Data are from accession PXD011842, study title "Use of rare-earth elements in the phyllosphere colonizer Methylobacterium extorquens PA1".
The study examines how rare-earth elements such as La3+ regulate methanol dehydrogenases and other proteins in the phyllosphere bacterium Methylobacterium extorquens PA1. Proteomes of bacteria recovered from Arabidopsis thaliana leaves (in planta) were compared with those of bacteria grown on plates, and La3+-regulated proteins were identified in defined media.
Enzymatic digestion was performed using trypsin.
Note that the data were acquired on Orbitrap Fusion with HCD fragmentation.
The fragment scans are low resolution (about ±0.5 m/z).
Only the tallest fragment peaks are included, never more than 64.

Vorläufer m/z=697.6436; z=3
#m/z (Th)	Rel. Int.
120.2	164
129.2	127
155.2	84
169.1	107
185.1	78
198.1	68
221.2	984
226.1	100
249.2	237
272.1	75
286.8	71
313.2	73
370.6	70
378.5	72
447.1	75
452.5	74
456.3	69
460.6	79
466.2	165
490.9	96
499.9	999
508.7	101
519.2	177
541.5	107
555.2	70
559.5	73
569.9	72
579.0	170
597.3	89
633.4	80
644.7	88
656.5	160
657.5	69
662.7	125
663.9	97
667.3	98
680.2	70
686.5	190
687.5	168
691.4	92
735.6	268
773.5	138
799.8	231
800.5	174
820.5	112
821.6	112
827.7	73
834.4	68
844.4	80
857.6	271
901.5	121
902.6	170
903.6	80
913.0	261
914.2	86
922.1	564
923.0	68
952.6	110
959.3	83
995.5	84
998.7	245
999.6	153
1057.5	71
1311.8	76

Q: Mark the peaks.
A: 221.2 -> a2, 922.1 -> y16++, 857.6 -> y15++, 735.6 -> y13++, 913.0 -> y16-H2O++, 249.2 -> b2, 799.8 -> y14++, 466.2 -> y3, 120.2 -> F immonium, 656.5 -> y11++, 129.2 -> y1-H2O, 952.6 -> y8, 541.5 -> y9++, 490.9 -> y13+++, 995.5 -> y17++, 1311.8 -> y11

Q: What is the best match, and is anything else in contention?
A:
* TFEDEGTTEEASQAEYRK	secure

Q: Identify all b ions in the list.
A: b2.

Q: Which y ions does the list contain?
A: y3, y8, y9, y11, y13, y14, y15, y16 and y17.

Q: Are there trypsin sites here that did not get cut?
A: Uncut after R17; total 1.